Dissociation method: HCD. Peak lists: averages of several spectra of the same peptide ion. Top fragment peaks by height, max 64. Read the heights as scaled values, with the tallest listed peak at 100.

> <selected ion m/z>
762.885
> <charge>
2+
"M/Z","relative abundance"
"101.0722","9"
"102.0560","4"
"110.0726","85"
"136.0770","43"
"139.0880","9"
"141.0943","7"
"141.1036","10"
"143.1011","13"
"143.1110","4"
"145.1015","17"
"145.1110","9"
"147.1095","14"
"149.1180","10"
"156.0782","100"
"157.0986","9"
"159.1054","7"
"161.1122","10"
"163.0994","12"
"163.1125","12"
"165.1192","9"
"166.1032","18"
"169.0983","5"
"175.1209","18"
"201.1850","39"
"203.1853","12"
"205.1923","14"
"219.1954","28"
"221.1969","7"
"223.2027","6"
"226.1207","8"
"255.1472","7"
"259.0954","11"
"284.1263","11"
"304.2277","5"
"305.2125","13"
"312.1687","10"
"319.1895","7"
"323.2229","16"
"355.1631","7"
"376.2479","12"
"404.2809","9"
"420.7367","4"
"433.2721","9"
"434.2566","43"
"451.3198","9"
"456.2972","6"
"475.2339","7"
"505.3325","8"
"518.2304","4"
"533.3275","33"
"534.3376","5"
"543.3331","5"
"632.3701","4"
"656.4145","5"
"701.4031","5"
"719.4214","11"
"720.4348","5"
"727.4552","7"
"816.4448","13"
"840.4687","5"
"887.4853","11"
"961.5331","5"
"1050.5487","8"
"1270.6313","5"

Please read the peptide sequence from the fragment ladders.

With m/z 762.885 and charge 2+, the precursor has a neutral mass of 1523.755 Da.

y series (read from the C-terminus; start 19.018, water plus a proton):
y1 156.0782: +137.0604 = H
y2 255.1472: +99.0690 = V
y3 312.1687: +57.0215 = G
y4 475.2339: +163.0652 = Y
Between the last y ion and the whole peptide (MH+): 1049.53 = an unassigned stretch

For the b series, read from the N-terminus and start from a proton (1.007):
b1 434.2566: +433.2493 = E with the terminal +304.21
b2 533.3275: +99.0709 = V
b? 816.4448: +283.1173 = a gap consistent with P + W
b? 887.4853: +71.0405 = A
b? 1050.5487: +163.0634 = Y
b? 1270.6313: +220.0826 = a gap consistent with G + Y
Whole peptide (MH+, less water) minus the last b ion: 236.12 = a gap consistent with H + V

From these steps alone: [iTRAQ8plex]-EV[gap 283.1173]AYYGVH.

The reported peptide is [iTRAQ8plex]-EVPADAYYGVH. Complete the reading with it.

283.1173: PAD, 283.117 by calculation
Total: 1523.756 Da calculated, 1523.755 Da from the precursor.

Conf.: 99%
What each peak is: y1 at 156.08, imm H at 110.07, b1 at 434.26, imm Y at 136.08, b2 at 533.33, cleaved tag at 305.21, b5 at 816.44, internal-PAD at 284.13, b6 at 887.49, internal-PA-CO at 141.10, y3 at 312.17, internal-GV at 157.10, b7 at 1050.55, a2 at 505.33, internal-PADA at 355.16, y4 at 475.23, y2 at 255.15, b9 at 1270.63, b2 isotope at 534.34, internal-PA at 169.10, imm E at 102.06, internal-PADAY at 518.23